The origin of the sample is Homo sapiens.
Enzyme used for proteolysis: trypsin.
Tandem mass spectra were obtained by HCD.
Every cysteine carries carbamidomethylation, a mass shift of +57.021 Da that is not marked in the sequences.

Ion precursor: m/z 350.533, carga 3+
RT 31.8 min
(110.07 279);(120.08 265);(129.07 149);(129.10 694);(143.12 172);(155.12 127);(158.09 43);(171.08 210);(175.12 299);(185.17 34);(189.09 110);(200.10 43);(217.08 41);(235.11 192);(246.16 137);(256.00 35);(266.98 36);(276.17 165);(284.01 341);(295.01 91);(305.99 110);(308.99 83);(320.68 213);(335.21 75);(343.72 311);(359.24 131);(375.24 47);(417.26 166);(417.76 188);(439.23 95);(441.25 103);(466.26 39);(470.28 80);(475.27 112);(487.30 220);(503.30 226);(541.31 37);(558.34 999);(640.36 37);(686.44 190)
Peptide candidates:
* TDFKAQLAR, 99%
Mods: none
Elemental formula: C46H76N14O14
Monoisotopic mass: 1048.5665 Da
Protein match: Ribonuclease P protein subunit p20 (POP7, O75817)
Location: 43-51
Organism: Homo sapiens
Observed mass: 1048.577 Da
Fragment ions: 120.08 [immonium F]; 158.09 [y1-NH3]; 175.12 [y1]; 189.09 [a2]; 200.10 [int(AQ)]; 217.08 [b2]; 246.16 [y2]; 276.17 [int(FK)]; 335.21 [y6-NH3^2+]; 343.72 [y6^2+]; 359.24 [y3]; 417.26 [y7^2+]; 466.26 [y8-NH3^2+]; 470.28 [y4-NH3]; 475.27 [int(FKAQ)]; 487.30 [y4]; 541.31 [y5-NH3]; 558.34 [y5]; 686.44 [y6]